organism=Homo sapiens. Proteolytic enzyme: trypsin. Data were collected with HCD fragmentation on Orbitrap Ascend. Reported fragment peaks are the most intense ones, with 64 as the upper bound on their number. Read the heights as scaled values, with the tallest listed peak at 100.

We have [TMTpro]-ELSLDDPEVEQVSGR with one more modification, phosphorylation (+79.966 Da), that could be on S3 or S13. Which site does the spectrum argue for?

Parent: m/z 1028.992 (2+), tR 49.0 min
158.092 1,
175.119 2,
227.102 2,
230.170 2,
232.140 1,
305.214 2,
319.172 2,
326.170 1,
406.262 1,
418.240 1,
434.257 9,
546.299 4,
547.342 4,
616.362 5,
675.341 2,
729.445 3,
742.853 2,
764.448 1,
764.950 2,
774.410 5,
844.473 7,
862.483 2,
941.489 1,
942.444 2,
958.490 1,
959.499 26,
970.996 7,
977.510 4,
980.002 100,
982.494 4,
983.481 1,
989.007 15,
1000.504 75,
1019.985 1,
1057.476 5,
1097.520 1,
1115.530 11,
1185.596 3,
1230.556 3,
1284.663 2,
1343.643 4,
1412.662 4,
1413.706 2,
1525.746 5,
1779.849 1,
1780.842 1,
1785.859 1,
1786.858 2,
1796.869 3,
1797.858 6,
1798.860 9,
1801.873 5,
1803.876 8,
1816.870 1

ion(s): y7 at 774.410, y9 at 1000.504 and y10 at 1115.530 | fits: S3 | does not fit: S13. Site = S3; peptide = [TMTpro]-ELS[Phospho]LDDPEVEQVSGR.

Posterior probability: 0.99
Marked peaks: parent-H3PO4++ = 980.002 | y9 = 1000.504 | b6-H3PO4 = 959.499 | y10 = 1115.530 | b1 = 434.257 | b5-H3PO4 = 844.473 | b3-H3PO4 = 616.362 | y7 = 774.410 | y14-H3PO4 = 1525.746 | b6 = 1057.476 | y5 = 546.299 | y13-H3PO4 = 1412.662 | b2 = 547.342 | y9-H2O = 982.494 | y12 = 1343.643 | y11 = 1230.556 | b8-H3PO4 = 1185.596 | b4-H3PO4 = 729.445 | y6 = 675.341 | y1 = 175.119 | b10-H3PO4 = 1413.706 | b9-H3PO4 = 1284.663 | y3 = 319.172 | cleaved tag = 305.214 | b5 = 942.444 | int(PE) = 227.102 | a1 = 406.262 | parent-H2O++ = 1019.985 | y9-NH3 = 983.481 | y4 = 418.240 | int(PEV) = 326.170 | y2 = 232.140 | y10-H2O = 1097.520 | y1-NH3 = 158.092